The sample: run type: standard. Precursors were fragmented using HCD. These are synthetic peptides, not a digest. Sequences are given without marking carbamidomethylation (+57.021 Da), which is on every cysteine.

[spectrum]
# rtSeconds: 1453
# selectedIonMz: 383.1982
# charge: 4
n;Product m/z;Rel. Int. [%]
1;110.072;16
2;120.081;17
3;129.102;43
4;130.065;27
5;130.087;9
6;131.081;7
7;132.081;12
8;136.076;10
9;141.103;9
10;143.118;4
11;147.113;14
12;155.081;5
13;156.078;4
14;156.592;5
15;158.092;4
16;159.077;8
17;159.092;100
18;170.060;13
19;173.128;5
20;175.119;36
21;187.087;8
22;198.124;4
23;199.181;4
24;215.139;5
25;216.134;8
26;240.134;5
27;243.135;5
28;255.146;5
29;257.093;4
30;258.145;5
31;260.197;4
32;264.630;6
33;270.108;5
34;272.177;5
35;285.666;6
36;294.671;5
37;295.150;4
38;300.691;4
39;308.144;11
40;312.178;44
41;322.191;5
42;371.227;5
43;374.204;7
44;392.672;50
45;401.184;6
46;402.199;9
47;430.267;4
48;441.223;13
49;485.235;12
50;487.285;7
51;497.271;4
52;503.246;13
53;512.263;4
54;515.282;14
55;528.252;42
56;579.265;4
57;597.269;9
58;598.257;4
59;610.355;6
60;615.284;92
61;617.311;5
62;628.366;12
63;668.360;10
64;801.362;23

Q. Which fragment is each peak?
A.
- 175.119: y1 +R
- 312.178: y2 +H
- 156.592: y2(2+)
- 441.223: y3 +E
- 528.252: y4 +S
- 264.630: y4(2+)
- 615.284: y5 +S
- 308.144: y5(2+)
- 801.362: y6 +W
- 401.184: y6(2+)
- 159.077: b2 +TG
- 374.204: b4 +SK
- 503.246: b5 +E
- 158.092: y1-17
- 295.150: y2-17
- 597.269: y5-18
- 598.257: y5-17
- 392.672: y6-17(2+)
- 485.235: b5-18
- 131.081: a2
- 198.124: internal-SK-18
- 215.139: internal-EL-28
- 216.134: internal-SK
- 240.134: internal-KE-18
- 243.135: internal-EL
- 258.145: internal-KE
- 371.227: internal-KEL
- 402.199: internal-GSKE
- 110.072: imm. H
- 159.092: imm. W

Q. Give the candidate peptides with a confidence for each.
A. TGSKELLWSSEHR
Estimated confidence: 0.99
Could also be: nothing close

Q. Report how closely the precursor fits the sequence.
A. Calc. m/z 383.1981, error +0.2 ppm.